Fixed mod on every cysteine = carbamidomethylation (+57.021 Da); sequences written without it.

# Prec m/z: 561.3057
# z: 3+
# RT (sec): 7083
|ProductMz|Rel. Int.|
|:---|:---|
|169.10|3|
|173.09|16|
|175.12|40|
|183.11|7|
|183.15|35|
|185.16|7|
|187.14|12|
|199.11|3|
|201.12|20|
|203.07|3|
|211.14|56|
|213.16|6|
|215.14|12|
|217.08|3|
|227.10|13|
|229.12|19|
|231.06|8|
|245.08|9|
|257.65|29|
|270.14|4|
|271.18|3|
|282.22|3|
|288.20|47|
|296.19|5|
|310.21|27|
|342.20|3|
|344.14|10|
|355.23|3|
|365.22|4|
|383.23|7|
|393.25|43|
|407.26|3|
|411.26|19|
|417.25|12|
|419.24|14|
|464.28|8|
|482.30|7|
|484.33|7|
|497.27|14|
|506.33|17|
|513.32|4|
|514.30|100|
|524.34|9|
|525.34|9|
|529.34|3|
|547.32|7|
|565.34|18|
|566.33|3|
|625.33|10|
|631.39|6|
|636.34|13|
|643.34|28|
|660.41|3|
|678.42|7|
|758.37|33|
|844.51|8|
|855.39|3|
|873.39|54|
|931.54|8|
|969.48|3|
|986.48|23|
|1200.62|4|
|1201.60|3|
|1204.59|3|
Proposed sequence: TAPLVTILDDEPEIR [0.99]
Monoisotopic mass: 1680.8934 Da
Precursor error: +1.1 ppm
Cleavages seen: 12 of 14
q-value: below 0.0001
Organism: Ruegeria pomeroyi
Ion assignments:
mz,ion
514.30,y4
211.14,int(PL)
873.39,y7
288.20,y2
175.12,y1
183.15,int(PL-CO)
758.37,y6
257.65,y4²⁺
643.34,y5
310.21,int(PLV)
986.48,y8
201.12,int(VT)
411.26,int(PLVT)
229.12,int(LD)
565.34,b6-H2O
173.09,b2
497.27,y4-NH3
227.10,int(EP)
215.14,int(TI)
187.14,int(TI-CO)
417.25,y3
625.33,y5-H2O
344.14,int(LDD)
245.08,int(DE)
524.34,int(PLVTI)
231.06,int(DD)
464.28,b5-H2O
183.11,int(VT-H2O)
185.16,int(LV-CO)
383.23,b4
678.42,b7-H2O
482.30,b5
213.16,int(LV)
270.14,b3
1200.62,y10
365.22,b4-H2O
342.20,int(ILD)
169.10,int(AP)
203.07,int(DD-CO)
217.08,int(DE-CO)
199.11,int(EP-CO)
271.18,y2-NH3
355.23,a4
855.39,y7-H2O

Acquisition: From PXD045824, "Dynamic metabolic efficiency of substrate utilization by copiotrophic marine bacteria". Organisms in this study: Alteromonas macleodii and Ruegeria pomeroyi DSS-3. The sample: strain: DSS-3; material: cells; medium: acetate. Enzymatic digestion was performed using trypsin. Acquisition was done on Orbitrap Fusion.